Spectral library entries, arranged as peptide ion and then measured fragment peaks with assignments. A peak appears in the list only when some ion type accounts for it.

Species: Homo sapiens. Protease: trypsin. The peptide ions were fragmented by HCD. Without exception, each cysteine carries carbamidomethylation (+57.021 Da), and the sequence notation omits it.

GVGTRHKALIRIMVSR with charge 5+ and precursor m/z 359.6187
(129.102, 100) a2
(529.829, 87) y9^2
(494.311, 50) y8^2
(452.236, 22) GTRH internal
(437.768, 16) y7^2
(315.178, 15) GTR internal
(262.151, 10) y2
(361.219, 9) y3
(593.875, 9) y10^2
(157.097, 9) b2
(396.252, 9) y10^3
(605.344, 7) y5
(175.119, 6) y1
(492.259, 5) y4
(546.663, 4) y14^3
(441.940, 3) y11^3
(110.072, 2) imm H
(381.227, 2) y6^2
(245.124, 2) y2-NH3
(397.248, 2) b11^3
(493.975, 2) y12^3
(744.422, 2) y6-NH3
(266.160, 2) HK internal
(857.511, 2) y7-NH3
(158.091, 2) y1-NH3
(348.212, 2) y15^5
(521.322, 2) y9-H2O^2 13C
(112.087, 2) imm R-NH3
(520.824, 2) y9-H2O^2
Confidence: confident, 99%

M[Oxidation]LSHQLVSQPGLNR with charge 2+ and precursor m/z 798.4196
(1111.620, 100) y10
(983.561, 99) y9
(771.409, 95) y7
(870.478, 89) y8
(556.320, 83) y5
(766.419, 40) prec-CH4SO^2
(624.843, 35) y11^2
(613.276, 32) b5
(233.132, 30) a2
(175.119, 29) y1
(549.277, 29) b5-CH4SO
(1335.710, 28) y12
(110.071, 28) imm H
(225.098, 26) SH internal
(1094.596, 26) y10-NH3
(261.126, 26) b2
(539.293, 25) y5-NH3
(1248.680, 25) y11
(266.124, 21) HQ internal
(353.157, 19) SHQ internal
(421.219, 18) b4-CH4SO
(668.358, 18) y12^2
(726.357, 17) b6
(197.128, 17) b2-CH4SO
(485.216, 16) b4
(684.380, 16) y6
(825.428, 14) b7
(197.103, 14) SH-CO internal
(272.135, 14) y2-NH3
(662.359, 13) b6-CH4SO
(457.222, 11) a4
(761.432, 11) b7-CH4SO
(348.160, 9) b3
(466.242, 9) LSHQ internal
(459.267, 9) y4
(467.208, 8) b4-H2O
Confidence: confident, 99%

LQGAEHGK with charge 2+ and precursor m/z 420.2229
(598.294, 100) y6
(355.167, 46) y7-NH3^2
(709.327, 35) y7-NH3
(341.193, 29) y3
(354.675, 28) y7-H2O^2
(110.072, 24) imm H
(242.150, 21) b2
(225.123, 17) b2-NH3
(395.167, 13) GAEH internal
(204.134, 13) y2
(726.351, 10) y7
(129.103, 9) y1-H2O
(363.679, 9) y7^2
(195.089, 8) HG internal
(580.288, 6) y6-H2O
(708.341, 6) y7-H2O
(147.113, 5) y1
(541.273, 5) y5
(214.155, 5) a2
(267.109, 4) EH internal
(299.171, 4) b3
(470.236, 4) y4
(130.087, 3) y1-NH3
(101.072, 3) imm Q
(323.183, 3) y3-H2O
(186.124, 2) y2-H2O
(102.055, 2) imm E
(249.098, 2) EH-H2O internal
(299.653, 1) y6^2
(239.114, 1) EH-CO internal
Confidence: confident, 99%